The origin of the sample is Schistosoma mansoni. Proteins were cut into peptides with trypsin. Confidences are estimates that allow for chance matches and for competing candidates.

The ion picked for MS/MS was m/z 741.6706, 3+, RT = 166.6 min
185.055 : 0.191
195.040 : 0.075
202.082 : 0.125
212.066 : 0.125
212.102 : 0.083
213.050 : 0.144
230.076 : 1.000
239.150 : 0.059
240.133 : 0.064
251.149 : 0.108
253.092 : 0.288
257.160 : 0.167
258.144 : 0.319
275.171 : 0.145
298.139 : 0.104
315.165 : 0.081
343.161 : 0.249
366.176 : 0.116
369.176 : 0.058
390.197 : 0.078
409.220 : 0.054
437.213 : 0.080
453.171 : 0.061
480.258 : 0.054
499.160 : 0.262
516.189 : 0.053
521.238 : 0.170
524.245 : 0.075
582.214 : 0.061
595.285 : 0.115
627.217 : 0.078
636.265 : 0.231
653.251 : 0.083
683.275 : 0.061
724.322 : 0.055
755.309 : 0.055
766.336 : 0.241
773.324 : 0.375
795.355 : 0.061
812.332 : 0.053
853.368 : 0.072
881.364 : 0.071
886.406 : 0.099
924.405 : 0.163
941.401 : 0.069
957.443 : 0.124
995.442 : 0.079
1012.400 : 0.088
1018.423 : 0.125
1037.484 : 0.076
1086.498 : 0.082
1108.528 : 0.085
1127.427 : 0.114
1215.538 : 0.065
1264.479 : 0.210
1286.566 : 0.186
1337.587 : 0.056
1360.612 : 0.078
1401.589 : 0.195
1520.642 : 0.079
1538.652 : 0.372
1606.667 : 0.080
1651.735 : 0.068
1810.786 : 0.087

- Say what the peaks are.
  202.08 [a2+] | 212.07 [b2-H2O+] | 213.05 [b2-NH3+] | 230.08 [b2+] | 251.15 [int(LH)] | 253.09 [int(HD)] | 257.16 [y2-H2O+] | 258.14 [y2-NH3+] | 275.17 [y2+] | 315.17 [a3+] | 343.16 [b3+] | 366.18 [int(LHD)] | 390.20 [y3+] | 409.22 [int(SALH)] | 437.21 [int(ALHD)] | 453.17 [int(HDAE)] | 499.16 [int(HDMD)] | 521.24 [y4+] | 636.27 [y5+] | 755.31 [y6-H2O+] | 773.32 [y6+] | 886.41 [y7+] | 957.44 [y8+] | 1215.54 [y10+] | 1286.57 [y11+] | 1337.59 [b13+] | 1401.59 [y12+] | 1520.64 [y13-H2O+] | 1538.65 [y13+] | 1651.74 [y14+]

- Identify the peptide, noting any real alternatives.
  DNLASALHDAEEALHDMDQK - 0.99

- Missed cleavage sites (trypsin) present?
  No missed cleavages.